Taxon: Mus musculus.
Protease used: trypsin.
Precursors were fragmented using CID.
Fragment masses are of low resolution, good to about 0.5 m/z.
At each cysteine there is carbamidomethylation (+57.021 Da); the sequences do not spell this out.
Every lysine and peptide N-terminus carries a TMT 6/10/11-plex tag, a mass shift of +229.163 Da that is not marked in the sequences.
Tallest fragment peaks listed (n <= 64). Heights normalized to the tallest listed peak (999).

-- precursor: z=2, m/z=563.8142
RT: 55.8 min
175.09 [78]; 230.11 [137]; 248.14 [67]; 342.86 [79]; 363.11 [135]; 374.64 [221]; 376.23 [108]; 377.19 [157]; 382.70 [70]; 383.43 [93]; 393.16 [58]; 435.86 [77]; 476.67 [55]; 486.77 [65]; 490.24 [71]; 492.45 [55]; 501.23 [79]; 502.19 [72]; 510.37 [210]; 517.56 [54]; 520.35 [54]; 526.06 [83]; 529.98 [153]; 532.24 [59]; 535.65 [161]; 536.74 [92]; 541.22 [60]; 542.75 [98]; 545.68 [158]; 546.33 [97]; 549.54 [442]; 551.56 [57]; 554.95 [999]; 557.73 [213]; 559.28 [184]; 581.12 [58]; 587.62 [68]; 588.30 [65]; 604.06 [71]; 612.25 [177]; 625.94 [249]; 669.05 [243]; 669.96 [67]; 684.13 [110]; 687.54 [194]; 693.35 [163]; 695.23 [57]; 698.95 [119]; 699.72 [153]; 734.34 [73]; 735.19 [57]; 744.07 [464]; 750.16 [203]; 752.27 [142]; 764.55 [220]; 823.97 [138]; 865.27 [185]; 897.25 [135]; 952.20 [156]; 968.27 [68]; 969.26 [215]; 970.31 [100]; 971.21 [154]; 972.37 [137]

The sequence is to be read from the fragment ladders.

The precursor appears at m/z 563.8142 with charge 2+; its neutral mass is 1125.614 Da.

y series from the C-terminal end, starting value H2O + H+ (19.018):
y1 175.09: +156.07 = R
y 546.33: +371.24 = an open gap
y 693.35: +147.02 = F
y 750.16: +56.81 = G
From the final y ion to the full peptide (MH+): 376.46 = F with the terminal +229.16

b ladder as read from the N-terminus, with a proton (1.007) as the base:
b1 377.19: +376.18 = F with the terminal +229.16
b3 581.12: +203.93 = tentatively F + G, or G + M(+15.99), order unknown
b4 695.23: +114.11 = N
b5 752.27: +57.04 = G
b6 865.27: +113.00 = L/I
b7 952.20: +86.93 = S
What remains between the final b ion and the whole peptide (MH+, less water)? 156.41 = R

The match is the peptide FGFNGLSR. Its calculated mass is 1125.613 Da. Caveat: nothing in these steps tells L from I.

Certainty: near certain
Fragment annotation: 175.09 = y1 +R, 546.33 = y5, 693.35 = y6 +F, 750.16 = y7 +G, 377.19 = b1 +F, 581.12 = b3 +GF, 695.23 = b4 +N, 752.27 = b5 +G, 865.27 = b6 +L, 952.20 = b7 +S, 734.34 = b5-H2O, 554.95 = parent-H2O++